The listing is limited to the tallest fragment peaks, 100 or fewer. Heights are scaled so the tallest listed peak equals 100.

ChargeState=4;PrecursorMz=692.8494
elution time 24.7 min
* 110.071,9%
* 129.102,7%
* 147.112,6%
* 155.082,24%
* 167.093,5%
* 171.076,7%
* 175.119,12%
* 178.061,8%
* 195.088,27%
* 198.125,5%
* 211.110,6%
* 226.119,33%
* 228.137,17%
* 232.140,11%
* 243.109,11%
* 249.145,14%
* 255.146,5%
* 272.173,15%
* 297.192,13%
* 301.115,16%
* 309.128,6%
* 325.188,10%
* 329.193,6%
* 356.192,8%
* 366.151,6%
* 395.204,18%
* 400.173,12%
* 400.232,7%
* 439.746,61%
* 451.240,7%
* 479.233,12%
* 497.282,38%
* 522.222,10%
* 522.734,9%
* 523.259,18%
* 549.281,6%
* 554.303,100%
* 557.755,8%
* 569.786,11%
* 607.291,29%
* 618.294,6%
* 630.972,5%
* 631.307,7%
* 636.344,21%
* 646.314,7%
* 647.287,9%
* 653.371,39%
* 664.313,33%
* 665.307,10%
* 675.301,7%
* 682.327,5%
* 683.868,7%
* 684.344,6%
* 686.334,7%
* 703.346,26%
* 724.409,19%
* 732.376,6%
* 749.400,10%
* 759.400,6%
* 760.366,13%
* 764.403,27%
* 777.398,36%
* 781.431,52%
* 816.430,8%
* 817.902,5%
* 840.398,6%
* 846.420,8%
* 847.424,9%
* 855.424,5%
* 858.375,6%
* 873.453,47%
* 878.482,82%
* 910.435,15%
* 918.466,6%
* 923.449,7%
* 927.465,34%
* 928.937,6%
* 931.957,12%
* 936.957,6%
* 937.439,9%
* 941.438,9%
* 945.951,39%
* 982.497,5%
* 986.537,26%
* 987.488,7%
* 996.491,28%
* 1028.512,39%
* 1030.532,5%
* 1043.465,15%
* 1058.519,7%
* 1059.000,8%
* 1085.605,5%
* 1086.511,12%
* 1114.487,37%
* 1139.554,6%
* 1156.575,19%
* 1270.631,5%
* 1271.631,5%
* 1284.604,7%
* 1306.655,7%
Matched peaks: 175.12 y1 +R | 272.17 y2 +P | 329.19 y3 +G | 400.23 y4 +A | 497.28 y5 +P | 249.15 y5²⁺ | 554.30 y6 +G | 653.37 y7 +V | 724.41 y8 +A | 781.43 y9 +G | 878.48 y10 +P | 439.75 y10²⁺ | 1306.66 y15 | 996.49 y22²⁺ | 195.09 b2 +GH | 309.13 b3 +N | 366.15 b4 +G | 479.23 b5 +L | 607.29 b6 +Q | 664.31 b7 +G | 777.40 b8 +L | 910.44 b19²⁺ | 945.95 b20²⁺ +A | 630.97 b20³⁺ | 682.33 b22³⁺ +PG | 255.15 y2-NH3 | 636.34 y7-NH3 | 764.40 y9-NH3 | 987.49 y22-H2O²⁺ | 647.29 b7-NH3 | 937.44 b20-NH3²⁺ | 167.09 a2 | 451.24 a5 | 749.40 a8 | 155.08 int. PG | 171.08 int. P[Oxidation]G | 226.12 int. GAP | 301.12 int. GDQ | 325.19 int. PGAV | 356.19 int. GLQG | 549.28 int. P[Oxidation]GLAGH | 110.07 H immonium | 631.31 b20³⁺ 13C
Ranked matches:
1. GHNGLQGLP[Oxidation]GLAGHHGDQGAPGAVGPAGPR, leaning, 65%
2. other, doubtful, 35%

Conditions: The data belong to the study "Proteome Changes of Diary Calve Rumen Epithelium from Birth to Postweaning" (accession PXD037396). The sample under study is from Bos taurus. Recorded for this sample: strain: Holstein; material: rumen epithelium. Digestion protease: trypsin. The instrument in this experiment was Q Exactive HF; ions were fragmented by HCD.